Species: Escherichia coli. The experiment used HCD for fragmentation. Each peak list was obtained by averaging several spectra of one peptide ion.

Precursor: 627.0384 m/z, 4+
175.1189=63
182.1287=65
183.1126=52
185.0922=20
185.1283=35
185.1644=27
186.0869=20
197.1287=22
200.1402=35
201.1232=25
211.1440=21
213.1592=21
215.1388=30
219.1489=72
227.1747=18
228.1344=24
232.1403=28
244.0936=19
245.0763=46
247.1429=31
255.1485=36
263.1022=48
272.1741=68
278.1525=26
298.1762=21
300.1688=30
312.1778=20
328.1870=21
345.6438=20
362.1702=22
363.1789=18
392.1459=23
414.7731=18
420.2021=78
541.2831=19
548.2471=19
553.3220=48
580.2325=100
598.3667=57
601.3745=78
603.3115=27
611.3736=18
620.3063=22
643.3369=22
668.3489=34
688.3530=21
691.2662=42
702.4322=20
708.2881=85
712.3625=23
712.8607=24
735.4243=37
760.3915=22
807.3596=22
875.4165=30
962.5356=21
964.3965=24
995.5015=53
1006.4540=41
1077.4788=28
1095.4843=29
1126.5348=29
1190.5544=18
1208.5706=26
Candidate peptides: {"ELC[Carbamidomethyl]DQHQALLVFDEVQC[Carbamidomethyl]GMGR": "99%"}
PTMs: carbamidomethylation on C3 and carbamidomethylation on C17; Chemical formula: C104H165N31O35S3; Calculated monoisotopic mass: 2504.1246 Da; Matched intensity: 30%; Cleavages seen: 9 of 20; Species: Escherichia coli; Residues the ladder does not order: E1-L9, V11-E14
Ions assigned: 175.1189 is y1 | 215.1388 is a2 | 232.1403 is y2 | 362.1702 is int(VFD) | 363.1789 is y3 | 392.1459 is int(FDE) | 420.2021 is y4 | 548.2471 is b9²⁺ | 580.2325 is y5 | 691.2662 is y6-NH3 | 708.2881 is y6 | 807.3596 is y7 | 964.3965 is b8-H2O | 1077.4788 is b9-H2O | 1095.4843 is b9 | 1190.5544 is b10-H2O | 1208.5706 is b10